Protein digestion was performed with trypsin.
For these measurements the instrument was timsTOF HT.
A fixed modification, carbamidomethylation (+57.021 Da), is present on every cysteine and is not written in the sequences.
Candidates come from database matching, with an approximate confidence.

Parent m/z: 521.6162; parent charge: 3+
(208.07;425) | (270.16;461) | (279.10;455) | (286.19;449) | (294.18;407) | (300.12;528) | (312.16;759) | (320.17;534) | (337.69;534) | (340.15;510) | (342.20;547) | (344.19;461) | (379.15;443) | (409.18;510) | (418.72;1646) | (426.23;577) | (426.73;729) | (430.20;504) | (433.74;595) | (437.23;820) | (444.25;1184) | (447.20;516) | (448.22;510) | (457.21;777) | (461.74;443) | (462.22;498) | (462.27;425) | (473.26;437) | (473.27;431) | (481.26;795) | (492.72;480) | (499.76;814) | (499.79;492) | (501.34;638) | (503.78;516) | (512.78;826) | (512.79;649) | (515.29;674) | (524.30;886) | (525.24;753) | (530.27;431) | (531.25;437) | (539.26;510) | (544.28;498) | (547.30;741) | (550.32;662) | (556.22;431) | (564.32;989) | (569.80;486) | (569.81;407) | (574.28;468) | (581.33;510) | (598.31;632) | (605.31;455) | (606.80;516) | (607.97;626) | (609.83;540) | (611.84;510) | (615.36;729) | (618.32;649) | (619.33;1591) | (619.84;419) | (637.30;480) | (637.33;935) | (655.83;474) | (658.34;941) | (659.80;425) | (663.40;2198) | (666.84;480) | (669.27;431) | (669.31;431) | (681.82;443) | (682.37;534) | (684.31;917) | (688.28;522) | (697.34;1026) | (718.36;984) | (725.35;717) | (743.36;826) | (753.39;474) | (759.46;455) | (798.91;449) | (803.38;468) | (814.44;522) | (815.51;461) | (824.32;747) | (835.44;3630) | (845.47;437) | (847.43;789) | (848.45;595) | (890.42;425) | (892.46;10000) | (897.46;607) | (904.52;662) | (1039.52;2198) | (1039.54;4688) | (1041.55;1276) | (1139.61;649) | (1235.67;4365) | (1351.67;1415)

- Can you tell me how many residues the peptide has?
  Length: 14 residues.

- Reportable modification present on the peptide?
  No, none.

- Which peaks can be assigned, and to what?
  286.19 y2-NH3 | 312.16 DPV internal | 524.30 b5 | 547.30 y4-NH3 | 564.32 y4 | 569.80 y10^2 | 609.83 y11-NH3^2 | 618.32 y11^2 | 663.40 y5 | 666.84 y12-H2O^2 | 835.44 y7 | 892.46 y8 | 1039.54 y9 | 1235.67 y11

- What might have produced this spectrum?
  #1 VLDPVFGGDVNFKR (0.99)